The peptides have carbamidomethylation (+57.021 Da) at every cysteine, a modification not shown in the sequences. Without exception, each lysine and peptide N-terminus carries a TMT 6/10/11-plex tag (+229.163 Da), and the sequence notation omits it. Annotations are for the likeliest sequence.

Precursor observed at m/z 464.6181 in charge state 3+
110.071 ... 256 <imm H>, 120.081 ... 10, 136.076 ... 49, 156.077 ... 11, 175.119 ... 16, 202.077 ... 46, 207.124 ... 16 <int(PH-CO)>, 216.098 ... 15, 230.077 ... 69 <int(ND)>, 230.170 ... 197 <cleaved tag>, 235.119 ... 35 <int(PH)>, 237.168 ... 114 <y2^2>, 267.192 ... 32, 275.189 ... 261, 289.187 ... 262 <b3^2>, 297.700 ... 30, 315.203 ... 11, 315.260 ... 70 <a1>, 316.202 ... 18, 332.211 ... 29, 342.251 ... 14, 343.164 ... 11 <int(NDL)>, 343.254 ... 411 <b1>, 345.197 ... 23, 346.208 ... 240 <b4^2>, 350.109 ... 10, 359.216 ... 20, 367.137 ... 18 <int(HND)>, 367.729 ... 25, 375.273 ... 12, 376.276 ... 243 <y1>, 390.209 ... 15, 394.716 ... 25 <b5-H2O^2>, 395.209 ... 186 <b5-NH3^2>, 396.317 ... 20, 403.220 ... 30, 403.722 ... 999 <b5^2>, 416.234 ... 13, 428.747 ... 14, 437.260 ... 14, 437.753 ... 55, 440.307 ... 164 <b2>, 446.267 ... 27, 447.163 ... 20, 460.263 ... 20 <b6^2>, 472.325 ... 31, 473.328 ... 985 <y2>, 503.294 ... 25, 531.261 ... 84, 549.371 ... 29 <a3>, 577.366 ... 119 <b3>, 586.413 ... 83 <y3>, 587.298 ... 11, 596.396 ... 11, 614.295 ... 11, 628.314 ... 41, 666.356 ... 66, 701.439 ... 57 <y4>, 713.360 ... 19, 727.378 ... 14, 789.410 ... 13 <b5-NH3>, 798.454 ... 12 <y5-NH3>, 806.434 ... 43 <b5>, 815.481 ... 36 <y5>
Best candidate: IPHNDLPK
Confidence in the match: 99%
PTMs: only the fixed ones
Formula: C58[13C]8H108N14[15N]2O16
Mass error: -1.0 ppm
Observed mass: 1390.832 Da

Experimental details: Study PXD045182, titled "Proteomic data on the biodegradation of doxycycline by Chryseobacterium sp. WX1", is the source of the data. Source species: Chryseobacterium sp. P567. Experimental condition: strain: WX1; material: cells; time: 24 h; medium: doxycycline degradation medium. The digestion used trypsin. Instrument: Orbitrap Exploris 480; fragmentation: HCD.